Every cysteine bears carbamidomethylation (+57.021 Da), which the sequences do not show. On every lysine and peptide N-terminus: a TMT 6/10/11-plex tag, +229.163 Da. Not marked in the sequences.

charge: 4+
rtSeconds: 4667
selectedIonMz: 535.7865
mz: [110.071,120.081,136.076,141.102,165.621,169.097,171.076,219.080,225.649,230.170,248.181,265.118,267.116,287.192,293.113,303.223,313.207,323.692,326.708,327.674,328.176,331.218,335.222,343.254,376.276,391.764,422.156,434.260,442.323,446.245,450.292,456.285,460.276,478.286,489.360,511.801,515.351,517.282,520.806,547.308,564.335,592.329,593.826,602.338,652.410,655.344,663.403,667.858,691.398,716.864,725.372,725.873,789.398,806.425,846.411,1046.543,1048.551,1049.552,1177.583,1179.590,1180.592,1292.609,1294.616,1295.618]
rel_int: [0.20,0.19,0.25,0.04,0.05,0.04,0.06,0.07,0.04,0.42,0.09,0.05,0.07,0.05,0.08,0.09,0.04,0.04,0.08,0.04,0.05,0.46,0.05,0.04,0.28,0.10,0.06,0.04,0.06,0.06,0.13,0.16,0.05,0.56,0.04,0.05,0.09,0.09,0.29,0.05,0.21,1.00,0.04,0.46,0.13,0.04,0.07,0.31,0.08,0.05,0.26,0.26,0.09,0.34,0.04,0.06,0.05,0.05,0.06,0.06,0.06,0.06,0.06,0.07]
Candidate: TFNVDMYEEIHRK
ID confidence: 99%
PTMs: only the fixed ones; Calculated monoisotopic mass: 2139.1189 Da; Mass error: -0.9 ppm; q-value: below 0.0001; Source protein: COP9 signalosome complex subunit 1 (Gps1, Q99LD4); Order not fixed by the main ion series: H11-R12
Matched peaks:
mz,ion
110.071,H immonium
120.081,F immonium
136.076,Y immonium
230.170,whole tag
265.118,int(YE-CO)
293.113,int(YE)
303.223,a1
326.708,y3-NH3++
331.218,b1
335.222,y3++
376.276,y1
391.764,y4++
422.156,int(YEE)
450.292,a2
456.285,y5++
460.276,b2-H2O
478.286,b2
511.801,y6-H2O++
515.351,y2-NH3
520.806,y6++
564.335,a3
592.329,b3
593.826,y7-NH3++
602.338,y7++
652.410,y3-NH3
663.403,a4
667.858,y8++
691.398,b4
716.864,y9-NH3++
725.372,y9++
725.873,y9++ iso1
789.398,b5-NH3
806.425,b5

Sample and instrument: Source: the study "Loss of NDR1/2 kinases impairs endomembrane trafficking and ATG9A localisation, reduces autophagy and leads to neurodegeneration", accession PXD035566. organism=Mus musculus. Recorded for this sample: strain: C57BL/6J background; material: hippocampus; time: postnatal day 20; extract: total proteome (phospho-enrichment flow-through), high-pH reversed-phase fraction; tmt mix: 5 control and 5 Ndr1/2 double knockout hippocampi; fraction: high-pH fraction 4. The proteins underwent trypsin digestion. Instrument: Orbitrap Eclipse; fragmentation: HCD.